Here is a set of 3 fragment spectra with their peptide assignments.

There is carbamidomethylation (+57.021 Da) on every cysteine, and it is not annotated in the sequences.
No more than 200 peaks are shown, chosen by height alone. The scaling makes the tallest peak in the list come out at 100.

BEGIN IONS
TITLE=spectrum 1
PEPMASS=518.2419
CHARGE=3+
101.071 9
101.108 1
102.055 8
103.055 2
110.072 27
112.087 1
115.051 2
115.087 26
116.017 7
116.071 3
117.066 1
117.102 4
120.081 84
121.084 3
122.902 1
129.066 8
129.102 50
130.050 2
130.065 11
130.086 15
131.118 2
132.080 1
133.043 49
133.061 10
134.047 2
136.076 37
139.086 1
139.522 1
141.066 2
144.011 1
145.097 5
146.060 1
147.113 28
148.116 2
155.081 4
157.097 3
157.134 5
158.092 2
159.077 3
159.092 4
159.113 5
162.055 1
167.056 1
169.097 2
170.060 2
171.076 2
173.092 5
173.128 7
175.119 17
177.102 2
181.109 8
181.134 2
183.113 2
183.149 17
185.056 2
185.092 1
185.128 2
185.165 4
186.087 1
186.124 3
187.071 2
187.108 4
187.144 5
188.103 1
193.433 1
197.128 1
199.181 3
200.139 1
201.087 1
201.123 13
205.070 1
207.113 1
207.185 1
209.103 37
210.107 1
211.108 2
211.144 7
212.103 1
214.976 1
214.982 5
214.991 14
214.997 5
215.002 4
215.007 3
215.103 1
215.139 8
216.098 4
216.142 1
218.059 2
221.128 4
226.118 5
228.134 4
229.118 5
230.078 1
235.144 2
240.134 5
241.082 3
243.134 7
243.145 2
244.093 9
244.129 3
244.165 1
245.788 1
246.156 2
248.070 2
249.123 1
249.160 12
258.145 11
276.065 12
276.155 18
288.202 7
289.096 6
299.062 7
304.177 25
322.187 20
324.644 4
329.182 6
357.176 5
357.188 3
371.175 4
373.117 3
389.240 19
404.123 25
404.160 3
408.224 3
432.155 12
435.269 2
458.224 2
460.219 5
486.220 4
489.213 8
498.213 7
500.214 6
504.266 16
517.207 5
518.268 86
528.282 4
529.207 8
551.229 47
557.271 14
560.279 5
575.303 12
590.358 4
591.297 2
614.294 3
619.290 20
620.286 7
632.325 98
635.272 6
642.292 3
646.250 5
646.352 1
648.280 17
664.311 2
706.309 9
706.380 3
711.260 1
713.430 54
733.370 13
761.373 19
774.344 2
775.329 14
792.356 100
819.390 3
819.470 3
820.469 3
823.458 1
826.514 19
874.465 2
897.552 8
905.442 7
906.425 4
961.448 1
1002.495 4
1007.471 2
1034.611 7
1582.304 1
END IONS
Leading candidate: FKDCPLCGADIEK
Confidence: high
Modified residues: only the fixed ones; Error: -1.5 ppm; Share of listed intensity explained: 44%; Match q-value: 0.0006
Peak assignments: 101.108: imm. K, 102.055: imm. E, 120.081: imm. F, 121.084: imm. F 13C, 129.102: y1-18, 130.086: y1-17, 133.043: imm. C(cam), 134.047: imm. C(cam) 13C, 147.113: y1, 148.116: y1 13C, 244.093: GAD internal, 258.145: y2-18, 276.155: y2, 289.096: CGA internal, 324.644: b5(2+), 357.176: GADI internal, 371.175: CPL internal, 373.117: DCP internal, 389.240: y3, 404.123: CGAD internal, 404.160: KDC internal, 504.266: y4, 551.229: b4, 575.303: y5, 620.286: a5, 632.325: y6, 648.280: b5, 733.370: a6, 761.373: b6, 774.344: y7-18, 775.329: y7-17, 792.356: y7, 905.442: y8, 1002.495: y9

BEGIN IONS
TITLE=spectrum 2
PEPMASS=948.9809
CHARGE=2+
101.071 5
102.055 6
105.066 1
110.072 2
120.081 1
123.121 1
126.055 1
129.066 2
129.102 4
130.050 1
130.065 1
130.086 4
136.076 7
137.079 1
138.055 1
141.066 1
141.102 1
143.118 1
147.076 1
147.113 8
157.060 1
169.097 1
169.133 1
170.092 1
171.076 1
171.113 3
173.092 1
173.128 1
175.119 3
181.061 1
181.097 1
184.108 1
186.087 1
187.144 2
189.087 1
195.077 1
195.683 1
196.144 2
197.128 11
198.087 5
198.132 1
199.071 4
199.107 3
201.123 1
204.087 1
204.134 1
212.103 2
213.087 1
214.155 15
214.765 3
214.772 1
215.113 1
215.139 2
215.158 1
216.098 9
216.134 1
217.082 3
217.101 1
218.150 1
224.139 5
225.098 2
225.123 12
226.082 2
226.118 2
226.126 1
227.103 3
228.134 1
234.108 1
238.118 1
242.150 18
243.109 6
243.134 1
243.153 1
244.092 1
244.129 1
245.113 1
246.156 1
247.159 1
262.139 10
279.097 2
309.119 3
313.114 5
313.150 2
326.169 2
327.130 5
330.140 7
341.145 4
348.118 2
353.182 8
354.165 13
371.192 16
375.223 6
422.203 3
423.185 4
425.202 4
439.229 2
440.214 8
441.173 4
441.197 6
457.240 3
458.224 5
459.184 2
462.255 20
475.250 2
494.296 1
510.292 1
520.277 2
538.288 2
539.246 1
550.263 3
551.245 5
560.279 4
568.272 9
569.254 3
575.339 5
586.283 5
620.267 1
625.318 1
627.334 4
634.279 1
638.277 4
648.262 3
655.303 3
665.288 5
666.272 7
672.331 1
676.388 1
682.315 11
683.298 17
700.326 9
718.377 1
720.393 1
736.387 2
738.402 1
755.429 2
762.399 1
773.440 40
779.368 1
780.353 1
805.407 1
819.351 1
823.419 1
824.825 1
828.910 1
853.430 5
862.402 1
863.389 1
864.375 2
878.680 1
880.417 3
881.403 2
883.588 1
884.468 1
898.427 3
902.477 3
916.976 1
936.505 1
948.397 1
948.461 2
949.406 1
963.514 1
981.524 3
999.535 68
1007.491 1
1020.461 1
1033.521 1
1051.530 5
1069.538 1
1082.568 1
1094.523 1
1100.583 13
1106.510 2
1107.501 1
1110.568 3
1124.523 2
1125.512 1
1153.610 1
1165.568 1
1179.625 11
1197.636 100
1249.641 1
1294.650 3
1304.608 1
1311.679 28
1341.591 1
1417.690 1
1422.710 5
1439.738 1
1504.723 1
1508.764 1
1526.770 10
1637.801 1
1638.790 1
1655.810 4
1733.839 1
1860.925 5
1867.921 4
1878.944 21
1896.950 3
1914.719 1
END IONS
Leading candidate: QLESQNPTPEPTLSLDK
Confidence: high
Modified residues: none; Error: -0.2 ppm; Share of listed intensity explained: 76%; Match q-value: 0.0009
Peak assignments: 101.071: a1, 102.055: imm. E, 129.102: y1-18, 130.086: y1-17, 147.113: y1, 171.113: PT-28 internal, 173.128: LS-28 internal, 181.097: PT-18 internal, 184.108: NP-28 internal, 187.144: TL-28 internal, 189.087: ES-28 internal, 197.128: TL-18 internal, 198.087: SQ-18 internal, 198.132: TL-18 internal 13C, 199.071: ES-18 internal, 199.107: PT internal, 201.123: LS internal, 212.103: NP internal, 214.155: a2, 215.113: QN-28 internal, 215.139: TL internal, 216.098: SQ internal, 217.082: ES internal, 217.101: SQ internal 13C, 224.139: b2-18, 225.123: b2-17, 226.126: b2-17 13C, 227.103: PE internal, 242.150: b2, 243.109: QN internal, 243.134: LE internal, 243.153: b2 13C, 244.129: y2-18, 245.113: y2-17, 262.139: y2, 313.150: NPT internal, 330.140: SQN internal, 353.182: b3-18, 354.165: b3-17, 371.192: b3, 375.223: y3, 425.202: PTPE internal, 440.214: b4-18, 441.197: b4-17, 458.224: b4, 459.184: ESQN internal, 462.255: y4, 538.288: PEPTL internal, 568.272: b5-18, 569.254: b5-17, 575.339: y5, 586.283: b5, 625.318: PEPTLS internal, 627.334: PTLSLD internal, 672.331: a6, 676.388: y6, 682.315: b6-18, 683.298: b6-17, 700.326: b6, 755.429: y7-18, 773.440: y7, 779.368: b7-18, 780.353: b7-17, 880.417: b8-18, 881.403: b8-17, 884.468: y8-18, 898.427: b8, 902.477: y8, 981.524: y9-18, 999.535: y9, 1082.568: y10-18, 1100.583: y10, 1106.510: b10-18, 1124.523: b10, 1179.625: y11-18, 1197.636: y11, 1294.650: y12-17, 1304.608: b12-18, 1311.679: y12, 1417.690: b13-18, 1422.710: y13-17, 1439.738: y13, 1504.723: b14-18, 1508.764: y14-18, 1526.770: y14, 1637.801: y15-18, 1655.810: y15, 1896.950: precursor

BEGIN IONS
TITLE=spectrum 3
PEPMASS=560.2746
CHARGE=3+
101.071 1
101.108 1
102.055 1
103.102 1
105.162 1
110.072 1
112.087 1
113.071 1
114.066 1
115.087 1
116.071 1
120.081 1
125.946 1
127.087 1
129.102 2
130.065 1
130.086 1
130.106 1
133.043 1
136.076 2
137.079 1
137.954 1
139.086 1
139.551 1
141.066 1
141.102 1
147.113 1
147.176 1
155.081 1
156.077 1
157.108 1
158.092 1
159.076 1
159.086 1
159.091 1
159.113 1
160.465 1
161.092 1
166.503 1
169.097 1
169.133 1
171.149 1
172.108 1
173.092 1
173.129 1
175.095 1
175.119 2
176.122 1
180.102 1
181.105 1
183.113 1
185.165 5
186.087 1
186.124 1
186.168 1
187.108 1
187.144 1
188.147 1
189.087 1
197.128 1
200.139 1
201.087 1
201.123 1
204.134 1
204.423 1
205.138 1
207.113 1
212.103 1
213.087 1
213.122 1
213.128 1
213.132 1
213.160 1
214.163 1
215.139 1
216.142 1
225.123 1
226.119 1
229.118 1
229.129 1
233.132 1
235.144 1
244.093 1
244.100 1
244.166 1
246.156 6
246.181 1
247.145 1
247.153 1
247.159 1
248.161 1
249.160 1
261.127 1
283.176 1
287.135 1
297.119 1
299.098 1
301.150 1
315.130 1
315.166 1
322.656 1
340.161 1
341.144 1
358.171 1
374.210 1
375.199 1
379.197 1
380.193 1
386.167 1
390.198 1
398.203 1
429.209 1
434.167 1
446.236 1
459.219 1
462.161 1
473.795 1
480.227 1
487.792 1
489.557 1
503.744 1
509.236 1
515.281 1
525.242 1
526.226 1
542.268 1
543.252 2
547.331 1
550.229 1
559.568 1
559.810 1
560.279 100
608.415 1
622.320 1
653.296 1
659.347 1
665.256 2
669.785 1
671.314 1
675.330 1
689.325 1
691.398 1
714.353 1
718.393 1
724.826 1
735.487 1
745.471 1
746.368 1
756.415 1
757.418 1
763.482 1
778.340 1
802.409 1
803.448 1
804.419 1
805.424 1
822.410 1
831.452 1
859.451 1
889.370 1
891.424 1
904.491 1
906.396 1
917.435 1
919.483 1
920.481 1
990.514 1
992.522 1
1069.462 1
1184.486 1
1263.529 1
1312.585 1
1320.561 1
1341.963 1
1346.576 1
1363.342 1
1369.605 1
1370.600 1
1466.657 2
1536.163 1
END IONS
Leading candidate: LVPGKDYQIDCGEGK
Confidence: high
Modified residues: only the fixed ones; Error: -0.7 ppm; Share of listed intensity explained: 78%; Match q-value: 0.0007
Peak assignments: 101.071: imm. Q, 101.108: imm. K, 102.055: imm. E, 129.102: y1-18, 130.086: y1-17, 130.106: y1-18 13C, 133.043: imm. C(cam), 136.076: imm. Y, 137.079: imm. Y 13C, 147.113: y1, 185.165: a2, 186.124: y2-18, 186.168: a2 13C, 187.108: y2-17, 204.134: y2, 205.138: y2 13C, 213.160: b2, 214.163: b2 13C, 244.093: GEG internal, 283.176: PGK internal, 301.150: GKD internal, 315.166: y3-18, 390.198: y4, 398.203: PGKD internal, 489.557: y13(3+), 526.226: y9-18(2+), 550.229: y5, 560.279: precursor(3+), 665.256: y6, 689.325: PGKDYQ internal, 724.826: y13-18(2+), 778.340: y7, 889.370: y8-17, 906.396: y8, 1069.462: y9, 1184.486: y10, 1312.585: y11, 1369.605: y12, 1370.600: y12 13C, 1466.657: y13

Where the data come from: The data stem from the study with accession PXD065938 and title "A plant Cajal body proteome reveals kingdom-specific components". The origin of the sample is Nicotiana benthamiana. The protease here was trypsin. Where isotope peaks gave a fragment's charge, it was converted to its singly charged m/z.